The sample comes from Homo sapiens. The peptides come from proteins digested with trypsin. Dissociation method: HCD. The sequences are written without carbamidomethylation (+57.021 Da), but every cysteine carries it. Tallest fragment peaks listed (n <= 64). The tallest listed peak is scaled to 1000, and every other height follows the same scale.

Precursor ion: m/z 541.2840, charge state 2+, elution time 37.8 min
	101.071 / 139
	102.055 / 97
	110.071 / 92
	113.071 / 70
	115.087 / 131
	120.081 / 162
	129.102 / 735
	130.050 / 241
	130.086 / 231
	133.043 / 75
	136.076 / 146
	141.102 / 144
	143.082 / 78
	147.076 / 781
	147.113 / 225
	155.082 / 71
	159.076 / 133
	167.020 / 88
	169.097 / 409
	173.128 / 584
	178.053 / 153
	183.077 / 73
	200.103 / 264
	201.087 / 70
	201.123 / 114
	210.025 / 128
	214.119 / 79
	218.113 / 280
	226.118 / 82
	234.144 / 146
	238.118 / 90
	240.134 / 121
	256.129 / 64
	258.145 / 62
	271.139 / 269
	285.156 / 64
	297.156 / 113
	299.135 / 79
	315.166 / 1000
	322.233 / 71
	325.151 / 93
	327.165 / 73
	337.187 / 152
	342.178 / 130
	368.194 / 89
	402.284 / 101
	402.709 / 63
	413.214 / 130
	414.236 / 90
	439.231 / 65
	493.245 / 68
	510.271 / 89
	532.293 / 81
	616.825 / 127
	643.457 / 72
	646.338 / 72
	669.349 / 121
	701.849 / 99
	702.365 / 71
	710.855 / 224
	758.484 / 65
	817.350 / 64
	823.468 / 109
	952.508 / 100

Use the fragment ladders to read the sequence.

Neutral precursor mass: 1080.553 Da, from m/z 541.2840 at charge 2+.

y series, C-terminal end first, starting from the mass of water plus a proton (19.018):
y1 147.076: +128.058 = Q
y2 218.113: +71.037 = A
y3 315.166: +97.053 = P
y4 414.236: +99.070 = V
y? 669.349: +255.113 = an open gap
Beyond the last y ion, up to the whole peptide (MH+): 412.21 = an open gap

From a start of one proton (1.007), the b ions read from the N-terminal end:
b2 200.103: +199.096 = possibly A + Q
b3 271.139: +71.036 = A
b4 342.178: +71.039 = A
b5 413.214: +71.036 = A
b6 510.271: +97.057 = P

Across the two ladders, b 510.271 to the complement of y 414.236: 158.06 = possibly A + S, or G + T

The steps fix [gap 199.096]AAAP[gap 158.06]VPAQ, where a mass stands for residues that they leave open.

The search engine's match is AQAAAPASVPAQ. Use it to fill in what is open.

- AQ: calculated 199.096, observed 199.096
- AS: calculated 158.069, observed 158.06
Its calculated mass is 1080.556 Da, and the precursor gives 1080.553.

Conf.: 99%
Labelled peaks:
- y1, 147.08
- y2, 218.11
- y3, 315.17
- y4, 414.24
- y7, 669.35
- b2, 200.10
- b3, 271.14
- b4, 342.18
- b5, 413.21
- b6, 510.27
- y1-NH3, 130.05
- y2-NH3, 201.09
- y3-H2O, 297.16
- b2-NH3, 183.08
- b4-NH3, 325.15
- b6-NH3, 493.25
- int AAA, 214.12
- int PAS-H2O, 238.12
- int AAP, 240.13
- int PAS, 256.13
- int ASV, 258.15
- int APAS, 327.17
- imm Q, 101.07